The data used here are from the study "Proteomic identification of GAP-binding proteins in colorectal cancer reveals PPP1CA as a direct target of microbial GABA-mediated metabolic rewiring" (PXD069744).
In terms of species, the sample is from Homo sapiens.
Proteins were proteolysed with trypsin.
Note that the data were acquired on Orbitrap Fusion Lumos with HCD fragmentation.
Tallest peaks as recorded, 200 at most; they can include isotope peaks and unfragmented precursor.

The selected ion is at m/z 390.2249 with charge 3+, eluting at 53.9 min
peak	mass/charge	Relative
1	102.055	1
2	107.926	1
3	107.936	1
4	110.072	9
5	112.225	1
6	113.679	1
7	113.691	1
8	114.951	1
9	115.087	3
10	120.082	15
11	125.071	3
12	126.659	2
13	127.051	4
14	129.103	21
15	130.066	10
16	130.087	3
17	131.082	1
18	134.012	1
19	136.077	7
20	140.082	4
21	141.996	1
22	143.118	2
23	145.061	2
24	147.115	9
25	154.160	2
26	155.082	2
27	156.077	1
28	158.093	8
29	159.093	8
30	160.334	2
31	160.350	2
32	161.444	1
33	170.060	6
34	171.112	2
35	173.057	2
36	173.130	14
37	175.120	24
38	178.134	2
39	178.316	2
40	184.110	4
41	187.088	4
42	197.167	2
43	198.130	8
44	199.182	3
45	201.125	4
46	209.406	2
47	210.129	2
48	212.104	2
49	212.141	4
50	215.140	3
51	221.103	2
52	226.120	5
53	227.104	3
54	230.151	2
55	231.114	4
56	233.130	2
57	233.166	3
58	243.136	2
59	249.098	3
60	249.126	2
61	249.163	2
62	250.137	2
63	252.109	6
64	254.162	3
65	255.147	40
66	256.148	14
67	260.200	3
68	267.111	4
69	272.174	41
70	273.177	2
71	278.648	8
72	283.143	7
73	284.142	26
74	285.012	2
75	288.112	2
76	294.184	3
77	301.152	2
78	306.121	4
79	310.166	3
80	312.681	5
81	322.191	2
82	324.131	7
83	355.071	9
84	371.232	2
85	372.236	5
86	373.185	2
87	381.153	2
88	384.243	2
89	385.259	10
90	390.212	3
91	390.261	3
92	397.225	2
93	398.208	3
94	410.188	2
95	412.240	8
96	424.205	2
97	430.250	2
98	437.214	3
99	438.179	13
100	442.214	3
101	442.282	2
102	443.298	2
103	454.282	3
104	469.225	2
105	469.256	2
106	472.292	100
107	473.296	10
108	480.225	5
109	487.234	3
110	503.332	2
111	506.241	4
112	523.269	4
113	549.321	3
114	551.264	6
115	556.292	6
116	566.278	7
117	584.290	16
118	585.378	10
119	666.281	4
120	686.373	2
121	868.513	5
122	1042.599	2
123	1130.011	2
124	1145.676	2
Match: GN[+0.9840]KPWISLPR (prob. 0.98)
Theoretical neutral mass: 1167.6400 Da
Intensity explained: 52%
Bond coverage: 8 of 9
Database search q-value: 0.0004
Precursor neutral mass: 1167.653 Da
Order taken from the database: G1-N2
Assignments: 175.120 y1, 272.174 y2, 385.259 y3, 472.292 y4, 585.378 y5, 868.513 y7, 173.057 b2, 301.152 b3, 398.208 b4, 584.290 b5, 158.093 y1-NH3, 254.162 y2-H2O, 255.147 y2-NH3, 454.282 y4-H2O, 283.143 b3-H2O, 566.278 b5-H2O, 145.061 a2, 556.292 a5, 173.130 internal IS-CO, 201.125 internal IS, 256.148 internal PW-CO, 284.142 internal PW, 397.225 internal PWI, 412.240 internal KPW, 159.093 W immonium, 273.177 y2+i, 473.296 y4+i